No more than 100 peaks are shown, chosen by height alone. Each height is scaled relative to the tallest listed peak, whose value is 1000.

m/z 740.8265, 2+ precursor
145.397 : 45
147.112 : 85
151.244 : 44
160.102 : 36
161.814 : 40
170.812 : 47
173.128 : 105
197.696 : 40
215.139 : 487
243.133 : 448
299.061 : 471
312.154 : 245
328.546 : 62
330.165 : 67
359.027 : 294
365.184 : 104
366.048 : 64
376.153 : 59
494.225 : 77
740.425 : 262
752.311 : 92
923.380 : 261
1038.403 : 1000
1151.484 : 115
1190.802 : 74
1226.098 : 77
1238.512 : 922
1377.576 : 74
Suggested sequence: LESIDGNEEESMK (confidence 99%)
Molecular formula: C59H97N15O27S | Calculated monoisotopic mass: 1479.6399 Da | Precursor error: -1.0 ppm | Species: Homo sapiens | Observed mass: 1479.638 Da | Order not shown by the fragments: L1-E2, G6-N7, S11-M12
Annotation: y1 at 147.112; y3 at 365.184; y4 at 494.225; y6 at 752.311; y8 at 923.380; y9 at 1038.403; y10 at 1151.484; y11 at 1238.512; b2 at 243.133; b3 at 330.165; b3-H2O at 312.154; a2 at 215.139

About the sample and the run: Species: Homo sapiens. Sample details: strain: HCT116; material: cells; treatment: doxorubicin and biotin; dose: doxorubicin 1 µM; biotin 50 µM; time: 24 h; medium: McCoy's 5A with dialyzed FBS; extract: streptavidin enrichment of biotinylated proteins. Enzymatic digestion was performed using trypsin. The instrument was Q Exactive. These are deconvoluted peaks, so an ion of higher charge, the precursor included, can appear at its 1+ m/z.